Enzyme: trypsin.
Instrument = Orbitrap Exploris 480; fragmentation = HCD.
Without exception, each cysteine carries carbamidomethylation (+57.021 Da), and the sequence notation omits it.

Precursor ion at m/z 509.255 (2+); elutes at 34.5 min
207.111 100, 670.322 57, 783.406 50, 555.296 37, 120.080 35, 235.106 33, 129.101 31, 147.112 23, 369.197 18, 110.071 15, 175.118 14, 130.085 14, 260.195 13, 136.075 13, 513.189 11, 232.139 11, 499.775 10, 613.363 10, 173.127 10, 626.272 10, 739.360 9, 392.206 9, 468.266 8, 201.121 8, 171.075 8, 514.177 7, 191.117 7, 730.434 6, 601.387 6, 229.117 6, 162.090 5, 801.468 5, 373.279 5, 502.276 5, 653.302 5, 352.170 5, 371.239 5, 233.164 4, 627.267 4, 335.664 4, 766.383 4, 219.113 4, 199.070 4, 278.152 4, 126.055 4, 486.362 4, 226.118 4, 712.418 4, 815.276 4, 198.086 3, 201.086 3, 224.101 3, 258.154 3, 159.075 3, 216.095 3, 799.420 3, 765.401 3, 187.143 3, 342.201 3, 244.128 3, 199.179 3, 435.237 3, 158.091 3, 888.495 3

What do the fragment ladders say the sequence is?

The precursor's neutral mass is 1016.495 Da, given m/z 509.255 and charge 2+.

Here is the y series, read from the C-terminus and starting from water plus a proton (19.018):
y1 175.118: +156.100 = R
y2 232.139: +57.021 = G
y3 369.197: +137.058 = H
y4 468.266: +99.069 = V
y5 555.296: +87.030 = S
y6 670.322: +115.026 = D
y7 783.406: +113.084 = L/I
Interval from the last y ion to the full peptide (MH+): 234.10 = a gap (could be A + Y, or F + S, or H + P, in either order)

These singly charged ions give only part of the sequence: [gap 234.10]LDSVHGR. Leu and Ile weigh the same, so both are written L.

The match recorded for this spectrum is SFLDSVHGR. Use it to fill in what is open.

SF weighs 234.100, for the gap of 234.10.
Its calculated mass is 1016.504 Da, and the precursor gives 1016.495.

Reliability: high, 99%
Interpreted peaks: y1+ +R = 175.118; y2+ +G = 232.139; y3+ +H = 369.197; y4+ +V = 468.266; y5+ +S = 555.296; y5++ = 278.152; y6+ +D = 670.322; y6++ = 335.664; y7+ +L = 783.406; y7++ = 392.206; b2+ +SF = 235.106; y1-NH3+ = 158.091; y3-NH3+ = 352.170; y6-NH3+ = 653.302; y7-H2O+ = 765.401; y7-NH3+ = 766.383; a2+ = 207.111; internal-LD-CO = 201.121; internal-LD = 229.117; imm. H = 110.071; imm. F = 120.080